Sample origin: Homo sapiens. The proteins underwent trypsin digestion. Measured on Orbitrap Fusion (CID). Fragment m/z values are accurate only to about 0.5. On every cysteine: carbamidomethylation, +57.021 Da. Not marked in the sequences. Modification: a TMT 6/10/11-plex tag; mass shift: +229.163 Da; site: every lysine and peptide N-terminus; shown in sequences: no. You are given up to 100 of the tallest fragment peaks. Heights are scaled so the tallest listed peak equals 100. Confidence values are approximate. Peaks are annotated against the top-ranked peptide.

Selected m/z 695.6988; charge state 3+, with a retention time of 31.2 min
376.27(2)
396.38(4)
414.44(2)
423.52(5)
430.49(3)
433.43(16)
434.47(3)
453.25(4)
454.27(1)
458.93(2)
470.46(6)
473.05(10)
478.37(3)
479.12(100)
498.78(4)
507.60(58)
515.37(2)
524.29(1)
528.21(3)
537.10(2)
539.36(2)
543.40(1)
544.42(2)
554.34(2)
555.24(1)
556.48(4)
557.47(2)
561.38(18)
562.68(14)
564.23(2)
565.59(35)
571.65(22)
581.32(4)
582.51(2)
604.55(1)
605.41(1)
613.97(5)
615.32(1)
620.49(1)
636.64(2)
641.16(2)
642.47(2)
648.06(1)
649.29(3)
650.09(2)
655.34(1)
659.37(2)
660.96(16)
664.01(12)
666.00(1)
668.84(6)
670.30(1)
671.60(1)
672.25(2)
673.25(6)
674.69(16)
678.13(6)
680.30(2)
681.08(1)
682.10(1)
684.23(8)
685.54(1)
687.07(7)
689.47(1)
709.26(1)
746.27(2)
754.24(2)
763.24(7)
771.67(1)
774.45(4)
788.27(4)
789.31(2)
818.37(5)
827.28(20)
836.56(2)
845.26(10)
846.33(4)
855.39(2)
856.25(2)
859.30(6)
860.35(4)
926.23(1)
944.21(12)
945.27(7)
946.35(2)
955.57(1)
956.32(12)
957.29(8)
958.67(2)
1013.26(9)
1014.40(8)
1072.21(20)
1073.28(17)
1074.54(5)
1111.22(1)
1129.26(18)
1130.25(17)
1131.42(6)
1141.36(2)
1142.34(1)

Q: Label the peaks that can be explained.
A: b8++ = 473.05; y7++ = 479.12; y8++ = 507.60; y3 = 561.38; b10++ = 565.59; y9++ = 571.65; y11++ = 649.29; y5 = 746.27; b6 = 788.27; b6 M+1 = 789.31; b7-H2O or b15++ = 827.28; b7 = 845.26; y6 = 859.30; y6 M+1 = 860.35; b8 = 944.21; b8 M+1 = 945.27; y7 = 956.32; y7 M+1 = 957.29; y8 = 1013.26; b9 = 1072.21; b9 M+1 = 1073.28; b10 = 1129.26

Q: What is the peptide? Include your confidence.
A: GPMGSEGVQGPP(+15.99)GQQGK
Probability: 0.90
Other candidates: none found

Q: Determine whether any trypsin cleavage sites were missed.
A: No missed sites.

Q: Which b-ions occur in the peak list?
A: b6, b7, b8, b9 and b10.

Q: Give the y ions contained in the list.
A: y3, y5, y6, y7, y8, y9 and y11.

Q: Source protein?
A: Collagen alpha-6(IV) chain (COL4A6, Q14031), residues 303 to 319.